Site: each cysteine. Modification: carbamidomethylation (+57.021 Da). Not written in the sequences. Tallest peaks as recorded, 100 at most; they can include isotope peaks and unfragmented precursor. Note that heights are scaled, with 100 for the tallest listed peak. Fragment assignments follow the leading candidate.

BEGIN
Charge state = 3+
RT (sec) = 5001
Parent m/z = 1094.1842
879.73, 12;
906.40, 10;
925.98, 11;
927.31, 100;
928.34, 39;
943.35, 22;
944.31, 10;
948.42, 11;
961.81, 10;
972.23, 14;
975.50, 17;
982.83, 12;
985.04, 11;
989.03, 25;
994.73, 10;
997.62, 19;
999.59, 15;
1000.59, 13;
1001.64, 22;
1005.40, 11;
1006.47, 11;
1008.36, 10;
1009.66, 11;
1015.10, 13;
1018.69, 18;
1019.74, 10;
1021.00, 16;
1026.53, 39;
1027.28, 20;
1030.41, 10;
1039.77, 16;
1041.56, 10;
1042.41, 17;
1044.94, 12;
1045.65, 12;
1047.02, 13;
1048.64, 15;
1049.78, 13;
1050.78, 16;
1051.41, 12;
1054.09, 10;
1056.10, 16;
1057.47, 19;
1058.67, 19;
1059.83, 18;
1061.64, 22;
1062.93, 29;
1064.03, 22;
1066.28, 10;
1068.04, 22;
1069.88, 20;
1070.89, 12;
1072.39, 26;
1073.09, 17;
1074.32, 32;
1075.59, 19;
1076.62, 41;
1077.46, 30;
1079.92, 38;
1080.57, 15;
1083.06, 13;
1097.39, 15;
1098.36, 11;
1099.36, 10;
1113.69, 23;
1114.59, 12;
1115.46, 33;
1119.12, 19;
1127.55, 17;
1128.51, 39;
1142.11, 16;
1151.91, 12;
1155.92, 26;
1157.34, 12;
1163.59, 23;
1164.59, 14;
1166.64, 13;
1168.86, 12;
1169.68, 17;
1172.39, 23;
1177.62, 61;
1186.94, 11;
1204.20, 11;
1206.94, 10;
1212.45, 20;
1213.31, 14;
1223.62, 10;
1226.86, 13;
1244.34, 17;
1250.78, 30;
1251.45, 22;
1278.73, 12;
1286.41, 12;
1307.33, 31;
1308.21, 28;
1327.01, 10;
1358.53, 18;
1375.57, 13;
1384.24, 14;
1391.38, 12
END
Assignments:
y9+: 927.31
y10+ +V: 1026.53
y11+ +H: 1163.59
y12+ +S: 1250.78
b19++: 1128.51
b20++ +V: 1177.62
b22++ or y13+: 1307.33
y9+ 13C: 928.34
y11+ 13C: 1164.59
Interpretation: (carb)-ISRVEAEDLGVYYCFQGSHVPYTFGGGTK
Confidence in the match: low, 50%
Runners-up: none of these, low, 50%
Precursor neutral mass: 3279.531 Da

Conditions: Peptides were generated by digestion with trypsin. Fragmentation by CID; spectra measured on Orbitrap Fusion. Expect fragment mass errors of up to 0.5 m/z.